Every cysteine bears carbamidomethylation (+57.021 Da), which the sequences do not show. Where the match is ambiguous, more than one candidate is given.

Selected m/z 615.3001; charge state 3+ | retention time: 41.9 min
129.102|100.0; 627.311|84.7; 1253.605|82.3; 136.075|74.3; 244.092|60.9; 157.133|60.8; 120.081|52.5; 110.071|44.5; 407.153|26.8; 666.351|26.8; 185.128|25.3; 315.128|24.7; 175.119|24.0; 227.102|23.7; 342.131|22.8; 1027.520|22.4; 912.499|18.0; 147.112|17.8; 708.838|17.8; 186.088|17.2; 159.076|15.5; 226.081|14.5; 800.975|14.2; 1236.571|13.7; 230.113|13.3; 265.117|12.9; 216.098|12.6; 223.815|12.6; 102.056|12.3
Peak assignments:
* 129.102 = y1-H2O
* 627.311 = y10++
* 1253.605 = y10
* 136.075 = immonium Y
* 244.092 = internal NE
* 157.133 = a2
* 120.081 = immonium F
* 407.153 = internal NEY
* 666.351 = y5
* 185.128 = b2
* 315.128 = internal ANE
* 227.102 = internal PE
* 342.131 = internal PED
* 1027.520 = y8
* 912.499 = y7
* 147.112 = y1
* 708.838 = y11++
* 186.088 = internal AN
* 226.081 = internal NE-H2O
* 1236.571 = y10-NH3
* 216.098 = internal NE-CO
* 102.056 = immonium E
First choice: IANEYPEDFVNYNKK (prob. 99%)
Modified residues: none
Chemical formula: C84H122N20O27
Calculated mass: 1842.8788 Da
Matched intensity: 86%
Bonds covered: 7 of 14
Protein's organism: Homo sapiens
Residues the ladder does not order: I1-A2, N3-E4, P6-E7, F9-V10, N11-K14

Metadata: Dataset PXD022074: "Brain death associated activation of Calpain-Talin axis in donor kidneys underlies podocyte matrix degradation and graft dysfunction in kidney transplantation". organism=Homo sapiens. Experimental condition: run type: fraction series; material: kidney cortex biopsy, pooled; fraction: gel slice 06. For digestion, trypsin was used. The measurements were made on Q Exactive HF.